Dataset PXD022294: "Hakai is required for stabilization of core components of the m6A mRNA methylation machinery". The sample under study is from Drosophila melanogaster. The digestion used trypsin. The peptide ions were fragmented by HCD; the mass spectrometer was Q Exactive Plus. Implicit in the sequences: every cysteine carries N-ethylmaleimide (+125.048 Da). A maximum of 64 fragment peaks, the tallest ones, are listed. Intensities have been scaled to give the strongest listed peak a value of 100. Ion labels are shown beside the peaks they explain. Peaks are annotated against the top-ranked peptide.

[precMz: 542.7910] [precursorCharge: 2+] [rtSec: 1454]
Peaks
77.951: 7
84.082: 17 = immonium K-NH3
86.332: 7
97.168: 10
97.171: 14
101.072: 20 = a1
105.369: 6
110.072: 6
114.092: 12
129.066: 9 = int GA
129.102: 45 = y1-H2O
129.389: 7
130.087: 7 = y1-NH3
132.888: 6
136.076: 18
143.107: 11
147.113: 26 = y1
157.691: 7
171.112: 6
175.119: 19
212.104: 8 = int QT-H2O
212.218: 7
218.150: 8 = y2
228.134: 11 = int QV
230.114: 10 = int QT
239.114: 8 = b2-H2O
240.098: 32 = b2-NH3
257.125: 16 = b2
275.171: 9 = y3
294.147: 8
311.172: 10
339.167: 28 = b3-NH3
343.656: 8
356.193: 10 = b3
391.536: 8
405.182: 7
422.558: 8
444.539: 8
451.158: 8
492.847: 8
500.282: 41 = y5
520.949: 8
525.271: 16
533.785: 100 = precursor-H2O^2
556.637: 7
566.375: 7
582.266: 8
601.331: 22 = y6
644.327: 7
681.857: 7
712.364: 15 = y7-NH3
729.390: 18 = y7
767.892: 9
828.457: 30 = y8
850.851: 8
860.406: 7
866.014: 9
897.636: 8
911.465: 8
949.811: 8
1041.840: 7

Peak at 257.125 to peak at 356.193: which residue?
Observed 99.068, residue mass 99.068, matched to valine (V).

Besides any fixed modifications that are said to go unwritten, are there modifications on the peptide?
No modification to report.

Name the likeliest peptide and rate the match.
{"QQVQTPQGAK": "99%"}

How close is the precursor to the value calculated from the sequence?
+0.2 ppm, based on a calculated m/z of 542.7909.

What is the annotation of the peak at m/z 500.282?
m/z 500.282 is due to y5, that is, the last 5 residues (PQGAK), charge 1+.

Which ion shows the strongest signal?
m/z 533.785 is due to precursor-H2O^2, that is, the whole peptide after loss of water.

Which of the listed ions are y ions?
y1, y2, y3, y5, y6, y7 and y8.